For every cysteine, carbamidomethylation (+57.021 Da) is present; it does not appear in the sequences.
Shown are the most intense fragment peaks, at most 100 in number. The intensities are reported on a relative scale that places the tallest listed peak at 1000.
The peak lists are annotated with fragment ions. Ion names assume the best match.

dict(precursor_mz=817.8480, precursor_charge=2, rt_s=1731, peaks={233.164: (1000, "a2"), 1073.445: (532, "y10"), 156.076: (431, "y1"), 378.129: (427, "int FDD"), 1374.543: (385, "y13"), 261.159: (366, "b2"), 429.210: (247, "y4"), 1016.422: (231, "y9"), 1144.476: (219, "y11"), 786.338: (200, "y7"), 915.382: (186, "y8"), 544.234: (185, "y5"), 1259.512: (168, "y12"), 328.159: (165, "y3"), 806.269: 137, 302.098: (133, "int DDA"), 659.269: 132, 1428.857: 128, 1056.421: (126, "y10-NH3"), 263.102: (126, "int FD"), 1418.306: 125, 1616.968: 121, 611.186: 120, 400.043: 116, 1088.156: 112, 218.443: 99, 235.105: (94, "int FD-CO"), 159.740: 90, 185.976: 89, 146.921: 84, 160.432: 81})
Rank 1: IFDDAGTENQDTTAH [99%]
Mods: none
Mass error: -2.5 ppm
Bonds covered: 11 of 14
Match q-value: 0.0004

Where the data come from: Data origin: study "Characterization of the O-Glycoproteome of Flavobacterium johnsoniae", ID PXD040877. Sample species: Flavobacterium johnsoniae UW101. Sample details: strain: UW101; extract: SDS-PAGE gel bands, trypsin digest. Enzyme used for proteolysis: trypsin. The measurements were made on Orbitrap Fusion Lumos.